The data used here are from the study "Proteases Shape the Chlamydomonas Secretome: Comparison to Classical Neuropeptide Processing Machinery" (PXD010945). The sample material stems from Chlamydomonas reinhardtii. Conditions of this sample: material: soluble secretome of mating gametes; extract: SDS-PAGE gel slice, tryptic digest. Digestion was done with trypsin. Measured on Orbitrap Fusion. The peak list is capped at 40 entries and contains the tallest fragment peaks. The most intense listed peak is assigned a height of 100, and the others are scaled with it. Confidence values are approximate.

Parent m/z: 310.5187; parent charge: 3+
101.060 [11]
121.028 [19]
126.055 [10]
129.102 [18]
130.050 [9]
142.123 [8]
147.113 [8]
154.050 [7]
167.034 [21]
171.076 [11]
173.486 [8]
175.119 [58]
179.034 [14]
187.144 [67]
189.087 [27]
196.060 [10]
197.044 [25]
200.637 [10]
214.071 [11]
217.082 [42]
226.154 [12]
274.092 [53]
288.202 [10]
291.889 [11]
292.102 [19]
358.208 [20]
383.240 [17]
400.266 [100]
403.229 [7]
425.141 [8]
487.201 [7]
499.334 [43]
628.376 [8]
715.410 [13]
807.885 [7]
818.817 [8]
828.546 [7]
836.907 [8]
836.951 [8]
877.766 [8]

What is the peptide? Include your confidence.
TLSEVPKR
How sure: 99%

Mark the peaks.
175.119 -> y1; 400.266 -> y3; 200.637 -> y3++; 499.334 -> y4; 628.376 -> y5; 715.410 -> y6; 358.208 -> y6++; 383.240 -> y3-NH3; 187.144 -> a2; 189.087 -> int. SE-CO; 217.082 -> int. SE; 226.154 -> int. PK

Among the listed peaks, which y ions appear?
y1, y3, y4, y5 and y6.

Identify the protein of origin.
Pre-mRNA-processing factor 19 (CHLRE_02g073650v5, A8I9S6), residues 466 to 473.

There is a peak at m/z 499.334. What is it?
The peak at m/z 499.334 belongs to y4, i.e. the last 4 residues (VPKR), charge 1+.